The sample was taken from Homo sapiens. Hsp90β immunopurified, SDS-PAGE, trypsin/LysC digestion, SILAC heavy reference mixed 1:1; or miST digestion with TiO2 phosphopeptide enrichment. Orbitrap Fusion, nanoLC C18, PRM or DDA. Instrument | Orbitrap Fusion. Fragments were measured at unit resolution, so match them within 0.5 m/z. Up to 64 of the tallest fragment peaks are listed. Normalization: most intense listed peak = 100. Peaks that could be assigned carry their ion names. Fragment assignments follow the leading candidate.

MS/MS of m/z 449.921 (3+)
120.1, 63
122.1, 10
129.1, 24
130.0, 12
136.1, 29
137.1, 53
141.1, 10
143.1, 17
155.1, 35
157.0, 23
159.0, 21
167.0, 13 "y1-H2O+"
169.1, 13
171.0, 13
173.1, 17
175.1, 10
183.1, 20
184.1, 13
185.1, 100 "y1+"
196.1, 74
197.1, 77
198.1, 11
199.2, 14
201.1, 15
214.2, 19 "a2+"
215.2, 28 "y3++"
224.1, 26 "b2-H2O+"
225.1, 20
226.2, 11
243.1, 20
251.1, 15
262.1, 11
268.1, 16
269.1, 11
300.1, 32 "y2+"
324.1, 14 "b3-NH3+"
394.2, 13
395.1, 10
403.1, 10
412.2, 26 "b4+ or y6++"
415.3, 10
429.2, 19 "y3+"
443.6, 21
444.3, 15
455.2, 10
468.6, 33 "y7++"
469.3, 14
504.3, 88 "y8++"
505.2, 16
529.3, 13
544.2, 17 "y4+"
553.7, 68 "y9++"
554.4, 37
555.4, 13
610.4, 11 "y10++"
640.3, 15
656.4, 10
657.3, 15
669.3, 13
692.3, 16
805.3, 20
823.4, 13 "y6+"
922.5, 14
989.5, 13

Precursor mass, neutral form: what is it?
Mass (neutral) 1346.741 Da, computed as (m/z − 1.00728) × 3.

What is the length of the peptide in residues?
A total of 11 residues.

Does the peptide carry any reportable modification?
Yes, it has a heavy SILAC label on R7 and a heavy SILAC label on R11.

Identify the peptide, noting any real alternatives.
- QLVALLR[+10.0083]DEDR[+10.0083], probability 99%

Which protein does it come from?
Epsin-1 (EPN1, Q9Y6I3), residues 129 to 139.

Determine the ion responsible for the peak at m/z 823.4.
The peak at m/z 823.4 belongs to y6+, i.e. the last 6 residues (LRDEDR), charge 1+.

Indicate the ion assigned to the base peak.
Ion y1+ is the peak at m/z 185.1: the last residue (R), charge 1+.